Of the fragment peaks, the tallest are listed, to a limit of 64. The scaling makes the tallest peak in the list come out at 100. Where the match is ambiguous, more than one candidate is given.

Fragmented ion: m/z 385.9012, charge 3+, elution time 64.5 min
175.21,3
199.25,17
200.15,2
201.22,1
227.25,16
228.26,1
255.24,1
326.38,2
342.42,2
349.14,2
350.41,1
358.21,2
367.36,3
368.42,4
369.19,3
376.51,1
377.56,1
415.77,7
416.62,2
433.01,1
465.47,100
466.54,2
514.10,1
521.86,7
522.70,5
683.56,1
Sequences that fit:
1. LLVFGHITQK	secure
Modified residues: none
Chemical formula: C55H90N14O13
Theoretical neutral mass: 1154.6812 Da
Source protein: Porin (MXAN_5855, Q1D031)
Location: 87-96
Species: Myxococcus xanthus
Observed mass: 1154.682 Da
Interpreted peaks:
* 199.25 = a(2)
* 227.25 = b(2)
* 342.42 = y(6)++
* 415.77 = y(7)++
* 465.47 = y(8)++
* 521.86 = y(9)++

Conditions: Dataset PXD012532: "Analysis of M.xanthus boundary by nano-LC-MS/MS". Source species: Myxococcus xanthus DK 1622. Experimental condition: strain: DK1622; material: colony cells from interaction zone; medium: CTT agar (1.5%); pairing: wild type with wild type (non-boundary); genotype: wild type. The protein sample was treated with trypsin for digestion. How were the spectra acquired? On LTQ Orbitrap Velos, using CID. Fragment masses are of low resolution, good to about 0.5 m/z.